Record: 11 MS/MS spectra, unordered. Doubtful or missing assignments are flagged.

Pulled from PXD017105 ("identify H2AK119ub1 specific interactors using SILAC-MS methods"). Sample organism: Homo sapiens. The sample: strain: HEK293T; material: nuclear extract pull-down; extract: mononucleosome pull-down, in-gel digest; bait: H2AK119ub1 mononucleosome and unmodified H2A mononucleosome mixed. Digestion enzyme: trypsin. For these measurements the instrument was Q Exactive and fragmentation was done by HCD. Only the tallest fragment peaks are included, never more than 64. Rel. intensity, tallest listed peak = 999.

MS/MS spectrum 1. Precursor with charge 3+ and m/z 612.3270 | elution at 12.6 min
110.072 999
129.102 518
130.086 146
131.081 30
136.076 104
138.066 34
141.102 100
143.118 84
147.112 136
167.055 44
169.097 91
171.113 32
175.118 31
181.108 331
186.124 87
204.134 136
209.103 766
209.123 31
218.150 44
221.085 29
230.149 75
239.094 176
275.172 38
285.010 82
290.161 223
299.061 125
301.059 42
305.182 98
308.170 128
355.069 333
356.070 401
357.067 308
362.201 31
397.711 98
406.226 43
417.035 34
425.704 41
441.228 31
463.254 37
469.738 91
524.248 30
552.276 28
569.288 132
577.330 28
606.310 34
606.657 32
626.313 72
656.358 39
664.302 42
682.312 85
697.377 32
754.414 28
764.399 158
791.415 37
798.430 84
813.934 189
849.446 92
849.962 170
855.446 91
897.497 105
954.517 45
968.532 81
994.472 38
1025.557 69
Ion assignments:
mz,ion
147.112,y1 +K
218.150,y2 +A
305.182,y3 +S
406.226,y4 +T
569.288,y5 +Y
697.377,y6 +K
798.430,y7 +T
897.497,y8 +V
968.532,y9 +A
577.330,y10^2 +K[Carbamidomethyl]
656.358,y12^2 +GT
764.399,y14^2 +SE
813.934,y15^2 +V
849.446,y16^2 +A
209.103,b2 +HA
308.170,b3 +V
524.248,b5 +SE
682.312,b7 +GT
469.738,b9^2 +K[Carbamidomethyl]A
129.102,y1-H2O
130.086,y1-NH3
552.276,y5-NH3
290.161,b3-H2O
664.302,b7-H2O
425.704,b8-NH3^2
181.108,a2
606.310,prec-H2O^3
606.657,prec-NH3^3
143.118,int(AV-CO)
171.113,int(AV)
230.149,int(TK)
110.072,imm H
136.076,imm Y
Candidate: HAVSEGTK[Carbamidomethyl]AVTKYTSAK
Certainty: toss-up, 55%
Not ruled out: HAVSEGTKAVTK[Carbamidomethyl]YTSAK [long shot, 15%]; something unlisted [long shot, 30%]
The peaks do not settle the modification site.

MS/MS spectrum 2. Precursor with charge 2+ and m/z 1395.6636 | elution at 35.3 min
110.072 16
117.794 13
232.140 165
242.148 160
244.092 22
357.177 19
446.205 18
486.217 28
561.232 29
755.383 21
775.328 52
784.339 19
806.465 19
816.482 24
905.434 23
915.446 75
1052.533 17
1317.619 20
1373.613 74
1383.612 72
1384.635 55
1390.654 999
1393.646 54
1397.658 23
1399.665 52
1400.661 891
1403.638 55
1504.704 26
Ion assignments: no assignments
Candidate: no reliable match

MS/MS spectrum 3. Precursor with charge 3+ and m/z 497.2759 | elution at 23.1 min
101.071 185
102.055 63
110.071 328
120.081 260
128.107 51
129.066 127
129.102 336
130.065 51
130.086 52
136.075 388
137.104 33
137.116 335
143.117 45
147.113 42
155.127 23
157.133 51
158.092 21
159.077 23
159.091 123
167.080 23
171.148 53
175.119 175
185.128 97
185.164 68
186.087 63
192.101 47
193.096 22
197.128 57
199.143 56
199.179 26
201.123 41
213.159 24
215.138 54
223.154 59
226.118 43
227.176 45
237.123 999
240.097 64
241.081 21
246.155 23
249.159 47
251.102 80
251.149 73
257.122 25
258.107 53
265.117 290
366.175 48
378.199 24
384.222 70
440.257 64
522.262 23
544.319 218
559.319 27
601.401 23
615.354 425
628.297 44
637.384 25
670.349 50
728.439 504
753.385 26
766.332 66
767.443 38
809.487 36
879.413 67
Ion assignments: no assignments
Candidate: unknown

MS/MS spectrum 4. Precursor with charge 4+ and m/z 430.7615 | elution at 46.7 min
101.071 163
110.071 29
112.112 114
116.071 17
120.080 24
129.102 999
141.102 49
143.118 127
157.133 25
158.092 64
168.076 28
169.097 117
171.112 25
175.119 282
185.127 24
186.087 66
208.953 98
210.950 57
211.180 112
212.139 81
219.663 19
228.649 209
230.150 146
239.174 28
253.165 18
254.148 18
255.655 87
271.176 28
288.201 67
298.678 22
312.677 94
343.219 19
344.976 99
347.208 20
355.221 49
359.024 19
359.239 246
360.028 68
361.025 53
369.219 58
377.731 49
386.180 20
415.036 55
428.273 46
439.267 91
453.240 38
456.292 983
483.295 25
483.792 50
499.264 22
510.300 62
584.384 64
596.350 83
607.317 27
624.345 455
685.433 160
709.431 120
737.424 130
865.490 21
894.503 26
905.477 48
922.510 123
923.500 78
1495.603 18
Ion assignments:
mz,ion
175.119,y1 +R
288.201,y2 +I
359.239,y3 +A
456.292,y4 +P
228.649,y4^2
584.384,y5 +K
685.433,y6 +T
343.219,y6^2
428.273,y8^2 +GI
239.174,b2 +[Delta:H(2)C(2)]-VL
510.300,b4 +RD
255.655,b4^2
624.345,b5 +N
312.677,b5^2
737.424,b6 +I
369.219,b6^2
865.490,b7 +Q
922.510,b8 +G
158.092,y1-NH3
271.176,y2-NH3
439.267,y4-NH3
483.295,y9-H2O^2
483.792,y9-NH3^2
607.317,b5-NH3
905.477,b8-NH3
453.240,b8-NH3^2
211.180,a2
596.350,a5
709.431,a6
141.102,int(PA-CO)
143.118,int(GI-CO)
157.133,int(AI-CO)
169.097,int(PA)
171.112,int(GI)
185.127,int(AI)
186.087,int(QG)
212.139,int(TK-H2O)
230.150,int(TK)
386.180,int(RDN)
499.264,int(LRDN)
101.071,imm Q
Candidate: [Delta:H(2)C(2)]-VLRDNIQGITKPAIR
Certainty: very likely, 85%
Not ruled out: something unlisted [long shot, 15%]

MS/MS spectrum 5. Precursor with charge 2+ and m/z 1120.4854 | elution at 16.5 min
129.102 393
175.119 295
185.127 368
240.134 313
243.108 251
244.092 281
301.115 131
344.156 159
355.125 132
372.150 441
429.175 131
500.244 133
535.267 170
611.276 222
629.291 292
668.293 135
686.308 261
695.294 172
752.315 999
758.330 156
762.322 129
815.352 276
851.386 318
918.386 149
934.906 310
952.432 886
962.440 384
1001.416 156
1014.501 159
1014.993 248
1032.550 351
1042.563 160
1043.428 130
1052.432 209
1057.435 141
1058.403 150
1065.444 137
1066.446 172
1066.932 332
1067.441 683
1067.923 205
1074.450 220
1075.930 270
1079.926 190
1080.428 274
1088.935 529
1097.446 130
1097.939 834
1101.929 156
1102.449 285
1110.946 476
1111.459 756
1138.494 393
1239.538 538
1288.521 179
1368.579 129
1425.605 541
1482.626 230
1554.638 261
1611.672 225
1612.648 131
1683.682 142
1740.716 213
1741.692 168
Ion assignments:
mz,ion
175.119,y1 +R
535.267,y4 +C[Carbamidomethyl]SL
695.294,y5 +C[Carbamidomethyl]
752.315,y6 +G
851.386,y7 +V
952.432,y8 +T
1138.494,y10 +AD
1239.538,y11 +T
1425.605,y12 +E[Carbamidomethyl]
1482.626,y13 +G
1611.672,y14 +E
1740.716,y15 +E
934.906,y16^2 +K
243.108,b3 +AGN
372.150,b4 +E
500.244,b5 +K
629.291,b6 +E
758.330,b7 +E
815.352,b8 +G
1001.416,b9 +E[Carbamidomethyl]
1288.521,b12 +TAD
355.125,b4-NH3
611.276,b6-H2O
344.156,a4
244.092,int(NE)
301.115,int(GNE)
Candidate: AGNEKEEGE[Carbamidomethyl]TADTVGC[Carbamidomethyl]C[Carbamidomethyl]SLR
Certainty: long shot, 35%
Not ruled out: AGNEKEE[Carbamidomethyl]GETADTVGC[Carbamidomethyl]C[Carbamidomethyl]SLR [long shot, 25%]; AGNEKE[Carbamidomethyl]EGETADTVGC[Carbamidomethyl]C[Carbamidomethyl]SLR [long shot, 10%]; something unlisted [long shot, 30%]
The peaks do not settle the modification site.

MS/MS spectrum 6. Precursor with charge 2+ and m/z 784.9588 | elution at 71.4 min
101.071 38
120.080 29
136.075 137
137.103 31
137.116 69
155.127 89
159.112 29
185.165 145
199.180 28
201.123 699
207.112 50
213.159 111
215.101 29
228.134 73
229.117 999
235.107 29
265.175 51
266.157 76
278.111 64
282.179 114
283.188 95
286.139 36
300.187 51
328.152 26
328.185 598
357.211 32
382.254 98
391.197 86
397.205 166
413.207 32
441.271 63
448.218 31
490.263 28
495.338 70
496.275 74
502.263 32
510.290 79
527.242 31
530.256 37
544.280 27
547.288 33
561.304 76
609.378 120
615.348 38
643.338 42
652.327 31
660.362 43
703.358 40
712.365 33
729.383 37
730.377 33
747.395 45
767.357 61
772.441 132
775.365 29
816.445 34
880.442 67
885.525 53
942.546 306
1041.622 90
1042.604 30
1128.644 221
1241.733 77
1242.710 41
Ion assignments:
mz,ion
155.127,y1 +K[Label:13C(6)15N(2)]
283.188,y2 +Q
382.254,y3 +V
495.338,y4 +L
609.378,y5 +N
772.441,y6 +Y
885.525,y7 +I
942.546,y8 +G
1041.622,y9 +V
1128.644,y10 +S
1241.733,y11 +I
229.117,b2 +DI
328.185,b3 +V
441.271,b4 +I
137.116,y1-H2O
265.175,y2-H2O
266.157,y2-NH3
510.290,b5-H2O
201.123,a2
300.187,a3
185.165,int(IV-CO)
213.159,int(IV)
228.134,int(NL)
278.111,int(YN)
357.211,int(ISVG)
391.197,int(IYN)
448.218,int(GIYN)
490.263,int(YNLV)
101.071,imm Q
136.075,imm Y
Candidate: DIVISVGIYNLVQK[Label:13C(6)15N(2)]
Certainty: near certain, 99%

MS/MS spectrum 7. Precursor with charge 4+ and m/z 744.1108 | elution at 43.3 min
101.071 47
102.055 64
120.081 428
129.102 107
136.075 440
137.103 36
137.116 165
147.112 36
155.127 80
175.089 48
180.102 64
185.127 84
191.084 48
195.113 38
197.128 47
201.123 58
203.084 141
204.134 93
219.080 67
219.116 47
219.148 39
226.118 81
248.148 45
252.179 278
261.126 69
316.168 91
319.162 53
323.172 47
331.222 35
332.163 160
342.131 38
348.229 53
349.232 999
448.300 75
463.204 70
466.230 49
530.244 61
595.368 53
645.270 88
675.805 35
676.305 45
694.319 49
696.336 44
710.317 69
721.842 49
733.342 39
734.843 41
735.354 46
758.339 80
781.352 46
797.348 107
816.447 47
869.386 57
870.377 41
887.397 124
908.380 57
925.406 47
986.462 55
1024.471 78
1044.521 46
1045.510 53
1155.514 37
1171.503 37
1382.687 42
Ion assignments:
mz,ion
155.127,y1 +K[Label:13C(6)15N(2)]
252.179,y2 +P
349.232,y3 +P
448.300,y4 +V
595.368,y5 +F
1045.510,y9
758.339,y13^2
887.397,b8
137.116,y1-H2O
331.222,y3-H2O
248.148,b2-H2O
869.386,b8-H2O
870.377,b8-NH3
102.055,a1
195.113,int(PP)
197.128,int(VP)
226.118,int(PQ)
323.172,int(PPQ)
342.131,int(DEP)
101.071,imm Q
120.081,imm F
136.075,imm Y
Candidate: EK[Label:13C(6)15N(2)]ENGFSSPPQIK[Label:13C(6)15N(2)]DEPEDDGYFVPPK[Label:13C(6)15N(2)]
Certainty: very likely, 90%

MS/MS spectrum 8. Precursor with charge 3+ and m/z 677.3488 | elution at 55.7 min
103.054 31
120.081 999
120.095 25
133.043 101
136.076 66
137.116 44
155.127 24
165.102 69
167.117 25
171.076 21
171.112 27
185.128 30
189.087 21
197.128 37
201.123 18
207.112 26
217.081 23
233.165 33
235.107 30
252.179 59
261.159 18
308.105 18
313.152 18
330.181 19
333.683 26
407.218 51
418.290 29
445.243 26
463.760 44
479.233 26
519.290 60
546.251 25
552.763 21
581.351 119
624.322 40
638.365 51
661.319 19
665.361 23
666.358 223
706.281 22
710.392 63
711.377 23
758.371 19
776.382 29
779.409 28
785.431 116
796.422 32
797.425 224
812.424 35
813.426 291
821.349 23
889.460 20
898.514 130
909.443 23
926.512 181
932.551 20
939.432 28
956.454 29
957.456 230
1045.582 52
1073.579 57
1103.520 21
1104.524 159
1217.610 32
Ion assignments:
mz,ion
155.127,y1 +K[Label:13C(6)15N(2)]
252.179,y2 +P
418.290,y3 +R[Label:13C(6)15N(4)]
581.351,y4 +Y
710.392,y5 +E
797.425,y6 +S
957.456,y7 +C[Carbamidomethyl]
479.233,y7^2
1104.524,y8 +F
552.763,y8^2
1217.610,y9 +L
519.290,b5
666.358,b6 +F
333.683,b6^2
813.426,b7 +F
407.218,b7^2
926.512,b8 +L
463.760,b8^2
1073.579,b9 +F
137.116,y1-H2O
779.409,y6-H2O
638.365,a6
785.431,a7
898.514,a8
1045.582,a9
189.087,int(SE-CO)
217.081,int(SE)
233.165,int(FL-CO)
261.159,int(FL)
308.105,int(FC[Carbamidomethyl])
330.181,int(YR[Label:13C(6)15N(4)])
546.251,int(SEYR[Label:13C(6)15N(4)])
120.081,imm F
133.043,imm C(cam)
136.076,imm Y
Candidate: R[Label:13C(6)15N(4)]PPSAFFLFC[Carbamidomethyl]SEYR[Label:13C(6)15N(4)]PK[Label:13C(6)15N(2)]
Certainty: near certain, 99%

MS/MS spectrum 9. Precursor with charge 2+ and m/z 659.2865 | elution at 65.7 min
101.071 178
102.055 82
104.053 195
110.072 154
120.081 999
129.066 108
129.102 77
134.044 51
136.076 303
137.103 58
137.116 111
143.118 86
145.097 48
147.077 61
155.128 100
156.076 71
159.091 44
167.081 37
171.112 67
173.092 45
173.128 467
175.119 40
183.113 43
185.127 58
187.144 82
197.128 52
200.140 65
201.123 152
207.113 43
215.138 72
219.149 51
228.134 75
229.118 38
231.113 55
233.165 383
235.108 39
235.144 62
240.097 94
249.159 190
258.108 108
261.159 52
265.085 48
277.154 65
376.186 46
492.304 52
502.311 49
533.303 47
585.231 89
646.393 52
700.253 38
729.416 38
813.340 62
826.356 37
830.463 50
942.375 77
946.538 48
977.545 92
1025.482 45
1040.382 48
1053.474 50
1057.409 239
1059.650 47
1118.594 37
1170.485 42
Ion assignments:
mz,ion
134.044,y1 +D
265.085,y2 +M
700.253,y6
813.340,y7 +L
942.375,y8 +E
1057.409,y9 +D
1170.485,y10 +L
261.159,b2 +FL
376.186,b3 +D
826.356,b7
1053.474,b9 +VQ
1040.382,y9-NH3
233.165,a2
1025.482,a9
101.071,imm Q
102.055,imm E
104.053,imm M
120.081,imm F
Candidate: FLDELDAVQMD plus a sodium ion in place of a proton (+21.982 Da), site not determined
Certainty: very likely, 90%

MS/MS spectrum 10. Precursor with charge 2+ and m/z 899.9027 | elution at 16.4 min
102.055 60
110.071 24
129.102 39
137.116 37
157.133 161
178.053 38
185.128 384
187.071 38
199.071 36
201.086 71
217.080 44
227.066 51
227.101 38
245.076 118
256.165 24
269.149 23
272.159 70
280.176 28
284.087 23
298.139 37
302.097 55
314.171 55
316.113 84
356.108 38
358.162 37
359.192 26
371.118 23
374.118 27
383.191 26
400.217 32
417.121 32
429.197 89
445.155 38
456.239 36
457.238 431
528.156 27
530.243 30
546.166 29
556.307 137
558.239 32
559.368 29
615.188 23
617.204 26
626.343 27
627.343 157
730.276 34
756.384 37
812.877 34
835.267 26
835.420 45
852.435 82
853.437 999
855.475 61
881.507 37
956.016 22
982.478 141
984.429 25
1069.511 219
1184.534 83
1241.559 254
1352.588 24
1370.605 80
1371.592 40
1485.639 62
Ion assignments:
mz,ion
272.159,y2 +SR[Label:13C(6)15N(4)]
400.217,y3 +Q
457.238,y4 +G
556.307,y5 +V
627.343,y6 +A
756.384,y7 +E
853.437,y8 +P
982.478,y9 +E
1069.511,y10 +S
1184.534,y11 +D
1241.559,y12 +G
1370.605,y13 +E
1485.639,y14 +D
185.128,b2 +LA
314.171,b3 +E
429.197,b4 +D
558.239,b5 +E
383.191,y3-NH3
835.420,y8-H2O
1352.588,y13-H2O
157.133,a2
530.243,a5
187.071,int(EG)
199.071,int(SE-H2O)
201.086,int(AE)
217.080,int(SE)
227.066,int(ED-H2O)
227.101,int(EP)
245.076,int(ED)
284.087,int(DEG-H2O)
298.139,int(PEA)
302.097,int(DEG)
316.113,int(AED)
356.108,int(EDE-H2O)
374.118,int(EDE)
417.121,int(DEGD)
445.155,int(AEDE)
102.055,imm E
Candidate: LAEDEGDSEPEAVGQSR[Label:13C(6)15N(4)]
Certainty: near certain, 99%

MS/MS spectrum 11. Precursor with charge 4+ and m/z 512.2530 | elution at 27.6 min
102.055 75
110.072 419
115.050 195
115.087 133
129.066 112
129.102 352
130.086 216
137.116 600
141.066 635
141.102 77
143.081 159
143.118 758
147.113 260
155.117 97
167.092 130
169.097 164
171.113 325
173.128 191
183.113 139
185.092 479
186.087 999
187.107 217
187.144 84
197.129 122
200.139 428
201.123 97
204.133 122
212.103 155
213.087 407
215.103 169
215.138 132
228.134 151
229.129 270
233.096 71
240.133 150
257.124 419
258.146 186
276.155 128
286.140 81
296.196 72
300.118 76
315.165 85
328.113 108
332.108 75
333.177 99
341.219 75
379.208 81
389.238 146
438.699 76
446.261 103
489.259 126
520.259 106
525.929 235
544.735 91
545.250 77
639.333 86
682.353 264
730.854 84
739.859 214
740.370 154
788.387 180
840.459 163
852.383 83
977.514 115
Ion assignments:
mz,ion
147.113,y1 +K
276.155,y2 +E
389.238,y3 +L
228.134,y5^3 +H[Carbamidomethyl]V
840.459,y7 +SA
977.514,y8 +H
489.259,y8^2
682.353,y12^2
739.859,y13^2 +D
788.387,y14^2 +P
525.929,y14^3
115.050,b2 +GG
186.087,b3 +A
257.124,b4 +A
129.102,y1-H2O
130.086,y1-NH3
258.146,y2-H2O
730.854,y13-H2O^2
229.129,a4
286.140,int(AVD)
300.118,int(PDS)
328.113,int(DPD)
102.055,imm E
110.072,imm H
Candidate: GGAAVDPDSGLEHSAH[Carbamidomethyl]VLEK
Certainty: toss-up, 50%
Not ruled out: GGAAVDPDSGLEHSAHVLE[Carbamidomethyl]K [long shot, 20%]; something unlisted [long shot, 30%]
The peaks do not settle the modification site.